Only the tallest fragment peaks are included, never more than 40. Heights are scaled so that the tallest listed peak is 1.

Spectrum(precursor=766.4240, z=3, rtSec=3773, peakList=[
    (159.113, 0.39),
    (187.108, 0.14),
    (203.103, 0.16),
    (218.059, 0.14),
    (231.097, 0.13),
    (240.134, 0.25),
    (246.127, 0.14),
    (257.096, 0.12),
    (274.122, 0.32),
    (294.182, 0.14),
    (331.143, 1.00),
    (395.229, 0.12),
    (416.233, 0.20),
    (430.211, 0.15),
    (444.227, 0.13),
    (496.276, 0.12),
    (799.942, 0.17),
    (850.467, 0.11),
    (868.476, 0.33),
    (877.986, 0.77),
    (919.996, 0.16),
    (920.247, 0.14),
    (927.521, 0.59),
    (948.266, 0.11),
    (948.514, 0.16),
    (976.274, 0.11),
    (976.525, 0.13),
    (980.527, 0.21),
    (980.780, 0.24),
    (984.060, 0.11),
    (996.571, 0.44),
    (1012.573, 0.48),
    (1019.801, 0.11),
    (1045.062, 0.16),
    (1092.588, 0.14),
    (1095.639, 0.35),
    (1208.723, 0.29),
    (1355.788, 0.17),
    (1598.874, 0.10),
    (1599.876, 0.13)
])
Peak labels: [(294.182, "y2"), (395.229, "y3"), (496.276, "y4"), (868.476, "y8"), (996.571, "y9"), (1095.639, "y10"), (1208.723, "y11"), (1355.788, "y12"), (1598.874, "y14"), (799.942, "y14++"), (877.986, "y16++"), (927.521, "y17++"), (984.060, "y18++"), (1012.573, "y19++"), (1092.588, "y20++"), (274.122, "b2"), (331.143, "b3"), (444.227, "b4"), (850.467, "y8-H2O"), (246.127, "a2"), (416.233, "a4"), (203.103, "int. TT"), (218.059, "int. C[+57.0215]G"), (430.211, "int. C[+57.0215]GLV"), (1599.876, "y14 isotope")]
Peptide: IC[+57.0215]GLVGVDQFLVKTGTITTFK (0.99)
Modified residues: carbamidomethylation on C2; Molecular formula: C105H173N25O30S; Calculated mass: 2296.2501 Da; Precursor error: +0.0 ppm; Explained intensity: 73%; Bonds covered: 14 of 20; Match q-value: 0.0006; Protein: Eukaryotic translation elongation factor 2 (eEF2, P13060); Taxon: Drosophila melanogaster; Neutral mass: 2296.250 Da

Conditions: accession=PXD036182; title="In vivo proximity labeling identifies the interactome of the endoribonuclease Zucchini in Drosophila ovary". Taxonomy: Drosophila melanogaster. Recorded for this sample: material: ovary; genotype: transgenic Zucchini-TurboID; treatment: bait: Zucchini-TurboID; extract: streptavidin-enriched biotinylated peptides. The sample was digested using trypsin. Data were collected with HCD fragmentation on Orbitrap Eclipse.